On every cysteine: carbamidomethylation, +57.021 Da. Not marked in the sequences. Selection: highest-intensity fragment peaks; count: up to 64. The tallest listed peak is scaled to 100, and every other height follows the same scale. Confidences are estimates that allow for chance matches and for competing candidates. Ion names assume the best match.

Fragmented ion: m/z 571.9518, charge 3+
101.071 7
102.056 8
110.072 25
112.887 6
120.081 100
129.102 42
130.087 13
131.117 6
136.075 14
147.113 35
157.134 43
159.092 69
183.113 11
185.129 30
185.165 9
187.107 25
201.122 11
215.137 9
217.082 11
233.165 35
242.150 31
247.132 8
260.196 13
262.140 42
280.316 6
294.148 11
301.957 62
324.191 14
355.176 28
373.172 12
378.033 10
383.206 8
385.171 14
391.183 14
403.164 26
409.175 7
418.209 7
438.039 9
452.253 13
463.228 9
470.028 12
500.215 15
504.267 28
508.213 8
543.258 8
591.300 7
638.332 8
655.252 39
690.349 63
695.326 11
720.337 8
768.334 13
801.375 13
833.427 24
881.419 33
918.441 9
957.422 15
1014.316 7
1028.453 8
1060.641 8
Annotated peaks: 147.113 = y1 +K; 262.140 = y2 +D; 504.267 = y4 +EL; 591.300 = y5 +S; 720.337 = y6 +E; 833.427 = y7 +L; 508.213 = b5; 655.252 = b6 +M(ox); 768.334 = b7 +L; 881.419 = b8 +L; 129.102 = y1-H2O; 130.087 = y1-NH3; 102.056 = immonium E; 110.072 = immonium H
Proposed peptide: HPSADM(ox)LLLESELDK - 90% or HPSADM(ox)LLLESLEDK - 10%
The peaks leave doubt about the order of one residue pair.
Mods: oxidation on M6
Chemical formula: C73H120N18O27S
Error: +2.6 ppm
Explained intensity: 27%
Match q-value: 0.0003
Observed mass: 1712.834 Da

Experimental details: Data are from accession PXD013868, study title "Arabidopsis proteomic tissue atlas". Species of origin: Arabidopsis thaliana. Sample details: strain: Columbia-0; genotype: wild type. Digestion of the proteins employed trypsin. How were the spectra acquired? On Q Exactive HF, using HCD.